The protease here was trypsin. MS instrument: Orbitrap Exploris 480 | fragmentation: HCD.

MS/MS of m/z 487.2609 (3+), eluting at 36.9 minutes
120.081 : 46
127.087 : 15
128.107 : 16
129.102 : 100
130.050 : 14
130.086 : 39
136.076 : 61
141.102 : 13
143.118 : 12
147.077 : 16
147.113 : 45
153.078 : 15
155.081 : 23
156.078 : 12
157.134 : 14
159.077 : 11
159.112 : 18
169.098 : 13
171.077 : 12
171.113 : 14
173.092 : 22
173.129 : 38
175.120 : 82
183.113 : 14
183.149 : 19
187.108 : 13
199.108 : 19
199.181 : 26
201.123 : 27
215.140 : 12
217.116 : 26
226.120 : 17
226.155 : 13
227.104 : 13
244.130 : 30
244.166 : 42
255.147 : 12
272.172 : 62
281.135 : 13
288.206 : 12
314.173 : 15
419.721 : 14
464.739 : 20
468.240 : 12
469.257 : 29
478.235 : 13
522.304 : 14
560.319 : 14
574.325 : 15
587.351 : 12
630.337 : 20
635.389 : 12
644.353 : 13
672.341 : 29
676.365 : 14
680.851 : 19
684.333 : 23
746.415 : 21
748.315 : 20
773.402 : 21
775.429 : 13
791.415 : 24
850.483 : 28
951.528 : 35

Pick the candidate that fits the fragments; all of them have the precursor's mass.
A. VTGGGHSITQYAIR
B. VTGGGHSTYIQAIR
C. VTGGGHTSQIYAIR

Best fit: C

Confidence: 0.99
Marked peaks: y1 = 175.120, y2 = 288.206, y4 = 522.304, y5 = 635.389, y7 = 850.483, y8 = 951.528, y12^2 = 630.337, y13^2 = 680.851, b2 = 201.123, y6-17 = 746.415, y13-17^2 = 672.341, b2-18 = 183.113, a2 = 173.129, imm(Y) = 136.076